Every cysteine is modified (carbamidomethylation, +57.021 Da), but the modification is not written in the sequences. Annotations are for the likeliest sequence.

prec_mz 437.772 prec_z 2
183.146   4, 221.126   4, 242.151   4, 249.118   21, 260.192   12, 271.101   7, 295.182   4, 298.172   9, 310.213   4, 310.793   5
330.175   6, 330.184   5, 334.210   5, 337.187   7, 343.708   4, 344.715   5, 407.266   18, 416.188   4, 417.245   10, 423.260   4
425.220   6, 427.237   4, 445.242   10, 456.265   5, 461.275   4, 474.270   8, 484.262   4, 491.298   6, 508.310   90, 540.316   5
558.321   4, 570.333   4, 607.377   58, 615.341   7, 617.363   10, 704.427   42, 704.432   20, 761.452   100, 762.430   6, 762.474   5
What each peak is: 260.192 y2, 407.266 y3, 508.310 y4, 607.377 y5, 704.432 y6, 761.452 y7, 615.341 b6, 295.182 y5-H2O^2, 343.708 y6-H2O^2, 298.172 int PVT, 445.242 int PVTF, 461.275 int VTFL, 558.321 int PVTFL
First choice: LGPVTFLK
Confidence: firm
Elemental formula: C43H71N9O10
Monoisotopic mass: 873.5324 Da
Explained intensity: 63%
Source protein: 5-methyltetrahydropteroyltriglutamate--homocysteine methyltransferase (metE, Q9AAW1)
Protein's organism: Caulobacter vibrioides
Termini: one end was not made by the enzyme

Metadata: The biological material was derived from Caulobacter vibrioides NA1000. Sample conditions: strain: NA1000; medium: PYE. The digesting enzyme was trypsin. Data acquired on timsTOF Pro.